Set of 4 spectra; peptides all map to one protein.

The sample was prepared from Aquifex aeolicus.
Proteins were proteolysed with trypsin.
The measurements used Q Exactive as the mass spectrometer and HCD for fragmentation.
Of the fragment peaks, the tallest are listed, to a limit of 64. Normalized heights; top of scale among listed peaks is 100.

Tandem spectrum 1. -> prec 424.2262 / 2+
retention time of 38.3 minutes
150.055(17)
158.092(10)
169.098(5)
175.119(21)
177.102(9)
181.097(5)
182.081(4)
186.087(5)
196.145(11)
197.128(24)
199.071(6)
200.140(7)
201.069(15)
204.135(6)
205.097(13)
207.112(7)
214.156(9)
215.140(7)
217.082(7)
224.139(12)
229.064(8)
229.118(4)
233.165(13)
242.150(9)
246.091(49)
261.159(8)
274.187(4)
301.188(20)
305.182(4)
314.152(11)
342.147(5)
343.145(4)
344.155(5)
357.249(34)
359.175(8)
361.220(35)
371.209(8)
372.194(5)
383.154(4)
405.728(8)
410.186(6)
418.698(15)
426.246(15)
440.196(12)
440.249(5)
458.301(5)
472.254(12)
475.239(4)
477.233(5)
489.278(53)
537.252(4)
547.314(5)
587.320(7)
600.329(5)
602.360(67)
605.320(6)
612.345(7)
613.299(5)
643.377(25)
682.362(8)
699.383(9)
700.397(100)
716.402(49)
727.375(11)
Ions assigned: 602.360 y5, 489.278 y4, 246.091 b2, 716.402 y6, 361.220 y3, 175.119 y1, 472.254 y4-NH3, 158.092 y1-NH3, 699.383 y6-NH3, 359.175 b3, 229.064 b2-NH3, 342.147 b3-NH3, 274.187 y2
Interpretation: MNIQSVR, very strong, 99%

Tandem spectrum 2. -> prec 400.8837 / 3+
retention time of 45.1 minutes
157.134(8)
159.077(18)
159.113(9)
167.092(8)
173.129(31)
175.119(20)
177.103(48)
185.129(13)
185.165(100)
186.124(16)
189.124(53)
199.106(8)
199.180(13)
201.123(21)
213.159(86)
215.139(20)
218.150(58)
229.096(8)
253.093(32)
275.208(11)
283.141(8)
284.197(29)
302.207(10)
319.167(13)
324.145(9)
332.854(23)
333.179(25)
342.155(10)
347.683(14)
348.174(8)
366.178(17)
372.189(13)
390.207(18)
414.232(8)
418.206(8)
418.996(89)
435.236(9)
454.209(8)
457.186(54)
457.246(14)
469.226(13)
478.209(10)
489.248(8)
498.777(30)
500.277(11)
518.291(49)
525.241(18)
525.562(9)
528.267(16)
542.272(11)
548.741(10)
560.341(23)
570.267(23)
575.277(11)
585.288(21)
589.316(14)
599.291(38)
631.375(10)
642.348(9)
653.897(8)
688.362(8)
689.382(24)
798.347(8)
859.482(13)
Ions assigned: 218.150 y2, 457.186 b4, 518.291 y5, 177.103 a2, 498.777 y9²⁺, 284.197 internal ILG, 333.179 y3, 332.854 y9³⁺, 570.267 b5, 201.123 y2-NH3, 366.178 internal HDI, 859.482 y8, 372.189 internal GKDA, 500.277 y5-H2O, 542.272 a5, 631.375 y6, 342.155 b3, 324.145 b3-H2O, 167.092 y3²⁺, 229.096 b4²⁺, 414.232 internal LGKD
Interpretation: GFHDILGKDAK, very strong, 99%

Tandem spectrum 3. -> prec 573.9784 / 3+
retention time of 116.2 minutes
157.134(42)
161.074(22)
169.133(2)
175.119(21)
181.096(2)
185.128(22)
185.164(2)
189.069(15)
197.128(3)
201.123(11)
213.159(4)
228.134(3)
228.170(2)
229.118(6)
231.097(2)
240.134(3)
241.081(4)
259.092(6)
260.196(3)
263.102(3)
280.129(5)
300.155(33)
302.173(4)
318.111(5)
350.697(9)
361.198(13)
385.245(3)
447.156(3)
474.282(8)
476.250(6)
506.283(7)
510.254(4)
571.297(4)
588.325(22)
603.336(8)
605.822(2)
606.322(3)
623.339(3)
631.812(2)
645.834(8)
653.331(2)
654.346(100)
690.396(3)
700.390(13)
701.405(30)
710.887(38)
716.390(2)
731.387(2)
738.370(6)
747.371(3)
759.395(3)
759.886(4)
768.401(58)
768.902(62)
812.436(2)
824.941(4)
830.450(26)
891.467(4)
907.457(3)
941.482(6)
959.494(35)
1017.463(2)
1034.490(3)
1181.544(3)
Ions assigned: 654.346 y10²⁺, 768.902 y12²⁺ isotope, 768.401 y12²⁺, 157.134 a2, 710.887 y11²⁺, 300.155 b3, 185.128 b2, 175.119 y1, 201.123 internal LD-CO, 645.834 y10-NH3²⁺, 229.118 internal LD, 759.886 y12-NH3²⁺, 213.159 internal LV, 824.941 y13²⁺, 228.134 internal NL, 907.457 y7, 606.322 y9²⁺ isotope, 759.395 y12-H2O²⁺, 185.164 internal LV-CO, 605.822 y9²⁺
Interpretation: ALDIPFRENYNLVR, very strong, 99%
Another precursor seems to contribute: KVENFEEGTFVLVVPPPPHR (4+, m/z 573.56): 228.170 b2, 506.283 y4, 603.336 y5, 700.390 y6, 747.371 b6, 1181.544 b10

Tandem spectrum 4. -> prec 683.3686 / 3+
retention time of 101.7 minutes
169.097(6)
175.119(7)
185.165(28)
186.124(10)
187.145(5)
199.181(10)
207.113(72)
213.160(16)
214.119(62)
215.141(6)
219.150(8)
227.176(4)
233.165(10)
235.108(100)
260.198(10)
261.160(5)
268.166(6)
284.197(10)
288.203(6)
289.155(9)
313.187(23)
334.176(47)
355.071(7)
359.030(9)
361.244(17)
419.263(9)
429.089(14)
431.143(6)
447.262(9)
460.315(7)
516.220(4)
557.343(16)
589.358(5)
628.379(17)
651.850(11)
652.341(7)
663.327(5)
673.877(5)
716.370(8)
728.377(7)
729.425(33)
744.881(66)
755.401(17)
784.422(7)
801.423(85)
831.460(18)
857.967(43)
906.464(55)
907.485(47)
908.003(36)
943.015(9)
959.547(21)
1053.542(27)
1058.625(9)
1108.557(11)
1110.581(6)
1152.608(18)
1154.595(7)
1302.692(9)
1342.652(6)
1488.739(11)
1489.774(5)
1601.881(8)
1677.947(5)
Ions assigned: 235.108 b2, 801.423 y14²⁺, 207.113 a2, 744.881 y13²⁺, 334.176 b3, 907.485 y16²⁺, 857.967 y15²⁺, 185.165 internal VI-CO, 959.547 y8, 831.460 y7, 361.244 y3, 213.160 internal VI, 651.850 y11²⁺, 1488.739 y13, 260.198 y2, 284.197 internal AVI, 199.181 internal II-CO, 1302.692 y11, 447.262 b4, 419.263 a4, 943.015 y17²⁺, 1058.625 y9, 716.370 y12²⁺, 460.315 y4, 431.143 internal GEDE, 215.141 internal TI, 589.358 y5, 187.145 internal TI-CO, 227.176 internal II
Interpretation: YAVIIGEDEVKNQEVTIK, very strong, 99%

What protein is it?
Histidine--tRNA ligase (hisS, O66522).

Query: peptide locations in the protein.
MNIQSVR (1-7), GFHDILGKDAK (8-18), ALDIPFRENYNLVR (244-257), YAVIIGEDEVKNQEVTIK (371-388).

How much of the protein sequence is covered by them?
Of 403 residues, they cover 50 (12%).